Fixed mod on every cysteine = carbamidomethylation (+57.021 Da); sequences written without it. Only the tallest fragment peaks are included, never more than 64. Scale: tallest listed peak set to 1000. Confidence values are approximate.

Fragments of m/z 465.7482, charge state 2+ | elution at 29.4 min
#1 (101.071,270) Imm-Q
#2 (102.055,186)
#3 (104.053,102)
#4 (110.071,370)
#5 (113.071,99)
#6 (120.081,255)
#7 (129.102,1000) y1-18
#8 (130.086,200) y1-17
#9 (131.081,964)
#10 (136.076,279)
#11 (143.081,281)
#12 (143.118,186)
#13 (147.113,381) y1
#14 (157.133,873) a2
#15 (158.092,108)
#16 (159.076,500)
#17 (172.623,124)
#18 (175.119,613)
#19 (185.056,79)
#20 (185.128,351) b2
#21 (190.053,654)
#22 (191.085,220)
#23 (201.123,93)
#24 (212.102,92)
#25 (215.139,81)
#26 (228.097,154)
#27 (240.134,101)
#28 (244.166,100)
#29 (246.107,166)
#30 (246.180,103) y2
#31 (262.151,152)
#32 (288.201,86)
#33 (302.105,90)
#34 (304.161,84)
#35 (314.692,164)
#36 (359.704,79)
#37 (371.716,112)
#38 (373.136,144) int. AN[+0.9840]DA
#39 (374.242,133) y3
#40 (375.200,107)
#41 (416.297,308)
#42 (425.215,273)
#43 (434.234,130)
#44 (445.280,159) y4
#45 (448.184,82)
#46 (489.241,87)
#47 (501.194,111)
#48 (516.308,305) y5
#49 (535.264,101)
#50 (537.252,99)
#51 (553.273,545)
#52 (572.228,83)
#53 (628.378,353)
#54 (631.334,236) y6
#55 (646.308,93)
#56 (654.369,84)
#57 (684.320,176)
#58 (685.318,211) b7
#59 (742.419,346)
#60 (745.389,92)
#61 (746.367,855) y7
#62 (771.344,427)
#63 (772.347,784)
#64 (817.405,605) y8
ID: LAN[+0.9840]DAAQVK
Est. probability: 99%
Mods: deamidation on N3
Formula: C39H67N11O15
Precursor mass error: +0.0 ppm
Explained intensity: 35%
Protein: ATP-dependent translocase ABCB1 (Abcb1a, P21447)
Measured neutral mass: 929.482 Da

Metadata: Organism(s): Mus musculus. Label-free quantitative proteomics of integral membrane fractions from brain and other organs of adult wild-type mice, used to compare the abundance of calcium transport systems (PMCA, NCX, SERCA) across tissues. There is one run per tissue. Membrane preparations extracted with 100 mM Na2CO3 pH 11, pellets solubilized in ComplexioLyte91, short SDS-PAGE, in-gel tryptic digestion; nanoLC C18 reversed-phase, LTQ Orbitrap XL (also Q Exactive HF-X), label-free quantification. Sample details: genotype: wild type; material: intestine; extract: integral membrane fraction (carbonate-extracted); time: adult. Digestion: trypsin.